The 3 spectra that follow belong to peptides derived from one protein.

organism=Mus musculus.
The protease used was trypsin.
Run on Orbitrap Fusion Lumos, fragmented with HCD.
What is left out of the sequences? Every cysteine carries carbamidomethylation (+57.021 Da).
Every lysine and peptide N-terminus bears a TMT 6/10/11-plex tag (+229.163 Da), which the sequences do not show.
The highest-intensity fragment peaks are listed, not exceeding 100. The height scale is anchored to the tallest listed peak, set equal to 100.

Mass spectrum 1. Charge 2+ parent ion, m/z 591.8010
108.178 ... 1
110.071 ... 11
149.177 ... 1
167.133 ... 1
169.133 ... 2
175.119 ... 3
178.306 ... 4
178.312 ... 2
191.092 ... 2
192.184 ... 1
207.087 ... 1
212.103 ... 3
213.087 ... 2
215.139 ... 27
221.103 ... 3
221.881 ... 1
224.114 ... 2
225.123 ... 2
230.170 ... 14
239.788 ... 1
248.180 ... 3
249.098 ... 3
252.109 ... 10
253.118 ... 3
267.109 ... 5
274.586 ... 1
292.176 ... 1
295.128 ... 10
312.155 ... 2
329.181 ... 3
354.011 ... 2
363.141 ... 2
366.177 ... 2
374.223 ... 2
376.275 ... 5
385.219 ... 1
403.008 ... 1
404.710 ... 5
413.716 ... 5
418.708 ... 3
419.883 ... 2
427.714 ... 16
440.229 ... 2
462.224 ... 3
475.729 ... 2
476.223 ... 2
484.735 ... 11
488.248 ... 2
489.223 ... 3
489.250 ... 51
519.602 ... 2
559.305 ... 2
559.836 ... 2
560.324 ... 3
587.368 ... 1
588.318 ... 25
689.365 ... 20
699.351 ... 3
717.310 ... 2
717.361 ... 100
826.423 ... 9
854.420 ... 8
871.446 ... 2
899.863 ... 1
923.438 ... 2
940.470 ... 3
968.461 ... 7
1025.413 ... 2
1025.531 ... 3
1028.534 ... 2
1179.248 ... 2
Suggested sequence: GSDVEHNPV
Reliability: very high
Peak annotations: 110.071 (imm(H)) | 212.103 (int NP) | 215.139 (y2) | 224.114 (int HN-CO) | 230.170 (whole tag) | 249.098 (int EH-H2O) | 252.109 (int HN) | 267.109 (int EH) | 312.155 (y3-NH3) | 329.181 (y3) | 366.177 (int VEH) | 374.223 (b2) | 418.708 (b6-H2O²⁺) | 427.714 (b6²⁺) | 475.729 (b7-H2O²⁺) | 476.223 (b7-NH3²⁺) | 484.735 (b7²⁺) | 489.250 (b3) | 560.324 (a4) | 588.318 (b4) | 689.365 (a5) | 699.351 (b5-H2O) | 717.361 (b5) | 826.423 (a6) | 854.420 (b6) | 940.470 (a7) | 968.461 (b7)

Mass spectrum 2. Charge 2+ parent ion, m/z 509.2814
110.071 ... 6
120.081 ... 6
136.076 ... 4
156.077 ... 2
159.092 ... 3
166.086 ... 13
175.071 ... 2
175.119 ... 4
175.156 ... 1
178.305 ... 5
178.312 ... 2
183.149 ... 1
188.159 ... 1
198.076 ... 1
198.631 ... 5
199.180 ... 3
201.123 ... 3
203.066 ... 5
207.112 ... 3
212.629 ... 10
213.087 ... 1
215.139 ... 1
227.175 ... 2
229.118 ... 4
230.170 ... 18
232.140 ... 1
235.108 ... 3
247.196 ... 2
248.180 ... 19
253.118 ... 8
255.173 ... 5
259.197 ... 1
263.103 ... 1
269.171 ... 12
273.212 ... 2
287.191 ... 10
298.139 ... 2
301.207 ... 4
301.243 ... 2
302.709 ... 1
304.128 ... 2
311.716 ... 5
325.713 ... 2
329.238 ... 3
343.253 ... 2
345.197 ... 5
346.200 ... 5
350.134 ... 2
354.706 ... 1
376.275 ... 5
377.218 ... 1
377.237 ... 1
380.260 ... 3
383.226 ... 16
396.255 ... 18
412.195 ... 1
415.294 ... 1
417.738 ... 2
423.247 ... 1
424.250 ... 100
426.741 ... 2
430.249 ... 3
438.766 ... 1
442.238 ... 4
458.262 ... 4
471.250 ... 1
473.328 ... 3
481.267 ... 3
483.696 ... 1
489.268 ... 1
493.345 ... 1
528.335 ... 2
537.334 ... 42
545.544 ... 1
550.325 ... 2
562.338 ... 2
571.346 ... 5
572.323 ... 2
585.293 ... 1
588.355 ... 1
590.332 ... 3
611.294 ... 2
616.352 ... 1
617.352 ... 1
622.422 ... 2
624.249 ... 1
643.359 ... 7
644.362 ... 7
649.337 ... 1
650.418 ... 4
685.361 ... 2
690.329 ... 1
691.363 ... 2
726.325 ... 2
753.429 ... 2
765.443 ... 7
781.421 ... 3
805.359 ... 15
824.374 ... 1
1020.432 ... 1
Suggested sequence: GHLLDSF
Reliability: high
Peak annotations: 110.071 (imm(H)) | 120.081 (imm(F)) | 166.086 (y1) | 175.071 (int DS-CO) | 199.180 (int LL-CO) | 201.123 (int LD-CO) | 203.066 (int DS) | 227.175 (int LL) | 229.118 (int LD) | 230.170 (whole tag) | 235.108 (y2-H2O) | 253.118 (y2) | 259.197 (a1) | 287.191 (b1) | 325.713 (b4²⁺) | 350.134 (y3-H2O) | 383.226 (b5²⁺) | 396.255 (a2) | 417.738 (b6-H2O²⁺) | 424.250 (b2) | 426.741 (b6²⁺) | 537.334 (b3) | 622.422 (a4) | 650.418 (b4) | 765.443 (b5)

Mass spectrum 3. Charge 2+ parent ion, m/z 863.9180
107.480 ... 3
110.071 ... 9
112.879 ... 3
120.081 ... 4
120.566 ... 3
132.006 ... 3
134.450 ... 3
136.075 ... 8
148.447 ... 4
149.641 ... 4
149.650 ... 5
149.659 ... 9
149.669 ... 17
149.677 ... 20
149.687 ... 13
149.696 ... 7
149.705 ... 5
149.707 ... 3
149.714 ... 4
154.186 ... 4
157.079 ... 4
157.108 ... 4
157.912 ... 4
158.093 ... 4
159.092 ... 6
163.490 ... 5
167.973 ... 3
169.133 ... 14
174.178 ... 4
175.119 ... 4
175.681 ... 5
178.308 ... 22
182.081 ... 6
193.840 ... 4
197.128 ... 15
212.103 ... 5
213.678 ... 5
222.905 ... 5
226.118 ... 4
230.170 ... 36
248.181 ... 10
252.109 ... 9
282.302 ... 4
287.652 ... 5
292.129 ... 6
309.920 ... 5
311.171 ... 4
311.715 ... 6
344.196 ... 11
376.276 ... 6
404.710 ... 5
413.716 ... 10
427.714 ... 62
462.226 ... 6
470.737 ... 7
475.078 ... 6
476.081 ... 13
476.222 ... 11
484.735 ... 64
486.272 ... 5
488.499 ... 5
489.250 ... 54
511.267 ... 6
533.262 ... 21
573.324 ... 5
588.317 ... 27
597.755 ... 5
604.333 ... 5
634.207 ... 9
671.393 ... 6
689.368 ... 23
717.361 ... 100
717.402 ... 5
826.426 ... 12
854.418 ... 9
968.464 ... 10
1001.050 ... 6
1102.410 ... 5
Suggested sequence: GSDVEHNPVFFSY
Reliability: high
Peak annotations: 110.071 (imm(H)) | 120.081 (imm(F)) | 136.075 (imm(Y)) | 169.133 (int PV-CO) | 182.081 (y1) | 197.128 (int PV) | 212.103 (int NP) | 230.170 (whole tag) | 252.109 (int HN) | 311.171 (int NPV) | 344.196 (int PVF) | 427.714 (b6²⁺) | 476.222 (b7-NH3²⁺) | 484.735 (b7²⁺) | 489.250 (b3) | 533.262 (b8²⁺) | 588.317 (b4) | 689.368 (a5) | 717.361 (b5) | 826.426 (a6) | 854.418 (b6) | 968.464 (b7)

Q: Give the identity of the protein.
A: Xaa-Pro aminopeptidase 1 (Xpnpep1, Q6P1B1).

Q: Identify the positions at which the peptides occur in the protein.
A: GSDVEHNPV (213-221), GSDVEHNPVFFSY (213-225), GHLLDSF (465-471).

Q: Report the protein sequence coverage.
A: 20 of 623 residues, which is 3%.